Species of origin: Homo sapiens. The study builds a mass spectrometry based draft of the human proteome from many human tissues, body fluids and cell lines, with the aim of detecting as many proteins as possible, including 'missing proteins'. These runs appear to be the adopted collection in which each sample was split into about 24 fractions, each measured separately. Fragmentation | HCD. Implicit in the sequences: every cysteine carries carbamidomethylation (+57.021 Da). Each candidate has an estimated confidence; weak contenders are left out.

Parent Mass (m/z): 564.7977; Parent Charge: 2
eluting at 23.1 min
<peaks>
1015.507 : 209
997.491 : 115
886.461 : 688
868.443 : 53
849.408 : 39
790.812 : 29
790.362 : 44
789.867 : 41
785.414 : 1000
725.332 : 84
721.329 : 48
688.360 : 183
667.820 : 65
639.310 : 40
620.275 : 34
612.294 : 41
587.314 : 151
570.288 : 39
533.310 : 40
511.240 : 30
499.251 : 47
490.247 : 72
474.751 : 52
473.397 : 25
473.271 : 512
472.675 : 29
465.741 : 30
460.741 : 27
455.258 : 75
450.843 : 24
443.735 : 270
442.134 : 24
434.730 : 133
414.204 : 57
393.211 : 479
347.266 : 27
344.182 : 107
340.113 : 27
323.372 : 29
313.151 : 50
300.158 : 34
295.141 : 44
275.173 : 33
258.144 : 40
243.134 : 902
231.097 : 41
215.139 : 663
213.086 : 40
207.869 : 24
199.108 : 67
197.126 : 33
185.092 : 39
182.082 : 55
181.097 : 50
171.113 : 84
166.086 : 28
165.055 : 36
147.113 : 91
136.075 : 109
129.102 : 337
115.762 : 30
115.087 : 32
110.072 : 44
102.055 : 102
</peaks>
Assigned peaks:
| m/z | ion |
|---|---|
| 102.055 | immonium E |
| 129.102 | y1-H2O |
| 147.113 | y1 |
| 171.113 | int(TP-CO) |
| 181.097 | int(TP-H2O) |
| 199.108 | int(TP) |
| 213.086 | int(ET-H2O) |
| 215.139 | a2 |
| 231.097 | int(ET) |
| 243.134 | b2 |
| 258.144 | y2-NH3 |
| 275.173 | y2 |
| 295.141 | int(PTN-H2O) |
| 300.158 | int(TPT) |
| 313.151 | int(PTN) |
| 344.182 | b3 |
| 393.211 | y7^2 |
| 434.730 | y8-H2O^2 |
| 443.735 | y8^2 |
| 455.258 | y4-H2O |
| 473.271 | y4 |
| 499.251 | y9-H2O^2 |
| 570.288 | y5-NH3 |
| 587.314 | y5 |
| 639.310 | int(PTNPTQ) |
| 688.360 | y6 |
| 785.414 | y7 |
| 886.461 | y8 |
| 997.491 | y9-H2O |
| 1015.507 | y9 |
Peptide call: IETPTNPTQK
Conf.: 99%
Molecular formula: C48H81N13O18
Measured neutral mass: 1127.581 Da
Residues whose order the peaks leave open: P7-T8